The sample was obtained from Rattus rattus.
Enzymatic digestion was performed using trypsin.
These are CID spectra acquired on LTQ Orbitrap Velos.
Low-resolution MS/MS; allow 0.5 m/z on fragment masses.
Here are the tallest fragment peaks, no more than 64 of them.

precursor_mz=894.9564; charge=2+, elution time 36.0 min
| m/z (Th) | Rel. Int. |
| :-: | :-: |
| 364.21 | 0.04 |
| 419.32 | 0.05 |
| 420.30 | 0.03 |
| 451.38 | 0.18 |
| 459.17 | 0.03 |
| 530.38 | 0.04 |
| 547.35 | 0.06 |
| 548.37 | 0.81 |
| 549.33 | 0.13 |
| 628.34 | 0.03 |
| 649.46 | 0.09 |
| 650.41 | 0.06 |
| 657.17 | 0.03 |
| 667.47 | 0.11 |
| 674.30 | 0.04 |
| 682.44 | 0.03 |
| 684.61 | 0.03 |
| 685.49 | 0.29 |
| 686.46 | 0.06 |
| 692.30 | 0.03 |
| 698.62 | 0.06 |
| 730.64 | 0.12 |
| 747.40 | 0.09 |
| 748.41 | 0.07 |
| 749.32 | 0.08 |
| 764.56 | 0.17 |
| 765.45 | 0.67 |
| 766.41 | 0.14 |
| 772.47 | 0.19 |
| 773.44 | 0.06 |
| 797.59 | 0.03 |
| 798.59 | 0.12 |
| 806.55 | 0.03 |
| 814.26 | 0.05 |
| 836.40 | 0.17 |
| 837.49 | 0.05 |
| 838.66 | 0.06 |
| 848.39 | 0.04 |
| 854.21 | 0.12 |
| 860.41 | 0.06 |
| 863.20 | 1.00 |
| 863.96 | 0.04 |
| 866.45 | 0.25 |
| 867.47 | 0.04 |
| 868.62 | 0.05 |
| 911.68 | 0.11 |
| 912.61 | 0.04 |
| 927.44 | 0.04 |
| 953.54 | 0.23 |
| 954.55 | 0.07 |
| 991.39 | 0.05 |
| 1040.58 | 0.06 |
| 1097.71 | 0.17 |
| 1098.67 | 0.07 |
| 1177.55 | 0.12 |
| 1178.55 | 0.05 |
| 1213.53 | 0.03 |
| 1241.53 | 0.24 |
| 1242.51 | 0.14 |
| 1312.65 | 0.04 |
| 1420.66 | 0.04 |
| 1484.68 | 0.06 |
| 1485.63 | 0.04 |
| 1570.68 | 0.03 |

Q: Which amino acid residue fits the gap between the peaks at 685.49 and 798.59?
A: The match is leucine or isoleucine (L/I): gap 113.10, residue mass 113.08.

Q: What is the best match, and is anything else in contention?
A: (ac)-ATDM(ox)SQGELIHPK(itraq8), probability 99%

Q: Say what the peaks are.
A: y1+ 451.38, b4-H2O+ 459.17, y2-H2O+ 530.38, y2+ 548.37, y2+ isotope 549.33, y9++ 657.17, y3-H2O+ 667.47, b6-H2O+ 674.30, y3+ 685.49, y3+ isotope 686.46, b6+ 692.30, y10++ 730.64, b7+ 749.32, y4+ 798.59, y12++ 838.66, b8-H2O+ 860.41, y5+ 911.68, y5+ isotope 912.61, b9+ 991.39, y7+ 1097.71, y7+ isotope 1098.67, b11+ 1241.53, b11+ isotope 1242.51